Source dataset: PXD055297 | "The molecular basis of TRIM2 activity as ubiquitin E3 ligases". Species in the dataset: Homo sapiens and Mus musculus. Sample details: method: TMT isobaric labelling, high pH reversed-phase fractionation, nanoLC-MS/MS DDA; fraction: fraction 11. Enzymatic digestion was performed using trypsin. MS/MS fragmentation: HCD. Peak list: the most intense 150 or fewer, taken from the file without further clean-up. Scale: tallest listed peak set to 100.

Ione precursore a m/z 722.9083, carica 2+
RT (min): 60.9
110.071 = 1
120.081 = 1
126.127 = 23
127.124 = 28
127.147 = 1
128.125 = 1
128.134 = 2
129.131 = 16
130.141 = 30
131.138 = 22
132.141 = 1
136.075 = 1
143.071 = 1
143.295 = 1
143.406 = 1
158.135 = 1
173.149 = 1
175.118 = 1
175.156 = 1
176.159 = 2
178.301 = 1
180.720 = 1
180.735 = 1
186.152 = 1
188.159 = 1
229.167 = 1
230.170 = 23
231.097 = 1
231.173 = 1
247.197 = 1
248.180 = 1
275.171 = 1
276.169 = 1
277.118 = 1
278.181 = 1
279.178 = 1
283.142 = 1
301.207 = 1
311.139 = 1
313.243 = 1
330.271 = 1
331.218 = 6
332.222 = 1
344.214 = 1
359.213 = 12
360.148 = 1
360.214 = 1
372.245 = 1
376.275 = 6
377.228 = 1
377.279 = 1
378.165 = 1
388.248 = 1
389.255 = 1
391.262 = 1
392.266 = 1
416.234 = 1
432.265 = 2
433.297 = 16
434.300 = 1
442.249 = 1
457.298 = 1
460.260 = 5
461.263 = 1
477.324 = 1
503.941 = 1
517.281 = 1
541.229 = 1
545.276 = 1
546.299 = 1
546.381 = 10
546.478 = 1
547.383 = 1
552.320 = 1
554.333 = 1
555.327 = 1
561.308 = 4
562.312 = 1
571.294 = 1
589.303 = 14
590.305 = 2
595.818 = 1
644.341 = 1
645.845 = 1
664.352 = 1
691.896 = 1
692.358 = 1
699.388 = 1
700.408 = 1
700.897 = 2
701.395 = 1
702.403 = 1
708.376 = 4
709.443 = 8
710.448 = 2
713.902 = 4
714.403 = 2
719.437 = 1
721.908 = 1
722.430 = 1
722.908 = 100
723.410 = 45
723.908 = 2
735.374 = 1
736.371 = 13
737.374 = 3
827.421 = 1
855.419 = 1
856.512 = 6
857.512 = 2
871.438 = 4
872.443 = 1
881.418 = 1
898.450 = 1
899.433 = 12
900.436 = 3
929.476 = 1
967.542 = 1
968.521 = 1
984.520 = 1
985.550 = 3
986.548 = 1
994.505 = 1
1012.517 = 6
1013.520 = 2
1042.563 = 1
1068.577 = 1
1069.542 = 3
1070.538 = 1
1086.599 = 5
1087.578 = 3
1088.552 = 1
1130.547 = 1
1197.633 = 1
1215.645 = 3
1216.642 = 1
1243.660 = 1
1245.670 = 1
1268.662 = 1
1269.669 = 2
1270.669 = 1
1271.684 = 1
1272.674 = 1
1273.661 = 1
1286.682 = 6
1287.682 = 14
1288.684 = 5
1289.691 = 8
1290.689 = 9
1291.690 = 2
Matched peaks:
y1 +K[+229.1629]: 376.275
y2 +G: 433.297
y3 +L: 546.381
y4 +Y: 709.443
y5 +F: 856.512
y6 +E: 985.550
y7 +T: 1086.599
b1 +[+229.1629]-E: 359.213
b2 +T: 460.260
b3 +E: 589.303
b4 +F: 736.371
b5 +Y: 899.433
b6 +L: 1012.517
b7 +G: 1069.542
y6-H2O: 967.542
y6-NH3: 968.521
b2-H2O: 442.249
b3-H2O: 571.294
b5-H2O: 881.418
b6-H2O: 994.505
a1: 331.218
a2: 432.265
a3: 561.308
a4: 708.376
a5: 871.438
a6: 984.520
precursor-H2O(2+): 713.902
precursor(2+): 722.908
internal TE: 231.097
internal EF: 277.118
internal FY-CO: 283.142
internal FY: 311.139
internal TEF: 378.165
internal TEFY: 541.229
Imm-F: 120.081
Imm-Y: 136.075
intact tag: 230.170
tag reporter: 126.127
tag reporter: 127.124
tag reporter: 128.125
tag reporter: 128.134
tag reporter: 129.131
tag reporter: 130.141
tag reporter: 131.138
tag reporter+i: 132.141
intact tag+i: 231.173
a1+i: 332.222
b1+i: 360.214
y1+i: 377.279
y2+i: 434.300
b2+i: 461.263
y3+i: 547.383
a3+i: 562.312
b3+i: 590.305
y4+i: 710.448
precursor-H2O(2+)+i: 714.403
precursor(2+)+i: 723.410
precursor(2+)+2i: 723.908
b4+i: 737.374
y5+i: 857.512
a5+i: 872.443
b5+i: 900.436
y6+i: 986.548
b6+i: 1013.520
b7+i: 1070.538
Peptide call: [+229.1629]-ETEFYLGK[+229.1629] (high)
Elemental formula: C62[13C]8H107N11[15N]2O19 | Calculated monoisotopic mass: 1443.8015 Da | Mass error: +0.4 ppm | Intensity explained: 84% | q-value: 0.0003 | Peptide ends: one end was not made by the enzyme